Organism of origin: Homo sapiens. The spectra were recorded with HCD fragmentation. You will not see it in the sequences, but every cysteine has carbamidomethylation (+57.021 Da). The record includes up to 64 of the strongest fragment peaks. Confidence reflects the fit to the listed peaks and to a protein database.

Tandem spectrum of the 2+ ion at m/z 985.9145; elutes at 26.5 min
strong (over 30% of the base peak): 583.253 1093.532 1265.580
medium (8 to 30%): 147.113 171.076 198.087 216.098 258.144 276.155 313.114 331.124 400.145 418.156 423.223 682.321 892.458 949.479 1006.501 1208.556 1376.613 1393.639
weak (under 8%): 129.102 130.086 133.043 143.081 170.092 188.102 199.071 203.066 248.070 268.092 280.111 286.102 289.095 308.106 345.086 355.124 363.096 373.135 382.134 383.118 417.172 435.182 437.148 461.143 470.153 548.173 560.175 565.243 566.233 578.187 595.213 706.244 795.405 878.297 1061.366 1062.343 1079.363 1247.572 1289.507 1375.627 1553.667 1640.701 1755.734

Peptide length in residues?
19 amino acid residues.

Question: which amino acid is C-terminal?
K = lysine.

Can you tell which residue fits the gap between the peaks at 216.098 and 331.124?
Here the gap is 115.026, a match for aspartate (D) with its residue mass of 115.027.

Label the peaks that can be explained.
147.113 (y1 +K) | 276.155 (y2 +E) | 423.223 (y3 +F) | 583.253 (y4 +C) | 682.321 (y5 +V) | 795.405 (y6 +L) | 892.458 (y7 +P) | 949.479 (y8 +G) | 1006.501 (y9 +G) | 1093.532 (y10 +S) | 1208.556 (y11 +D) | 1265.580 (y12 +G) | 1393.639 (y13 +Q) | 1553.667 (y14 +C) | 1640.701 (y15 +S) | 1755.734 (y16 +D) | 216.098 (b3 +GGT) | 331.124 (b4 +D) | 418.156 (b5 +S) | 578.187 (b6 +C) | 706.244 (b7 +Q) | 878.297 (b9 +GD) | 1079.363 (b12 +SGG) | 1289.507 (b14 +PL) | 129.102 (y1-18) | 130.086 (y1-17) | 258.144 (y2-18) | 565.243 (y4-18) | 566.233 (y4-17) | 1247.572 (y12-18) | 1375.627 (y13-18) | 1376.613 (y13-17) | 198.087 (b3-18) | 313.114 (b4-18) | 400.145 (b5-18) | 560.175 (b6-18) | 1061.366 (b12-18) | 1062.343 (b12-17) | 188.102 (a3) | 203.066 (int. DS) | 248.070 (int. SC) | 280.111 (int. CF-28) | 289.095 (int. CQ) | 308.106 (int. CF) | 345.086 (int. DSC-18) | 363.096 (int. DSC) | 437.148 (int. CFE) | 461.143 (int. CQGD) | 133.043 (imm(C(cam)))

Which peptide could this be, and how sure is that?
GGTDSCQGDSGGPLVCFEK 0.99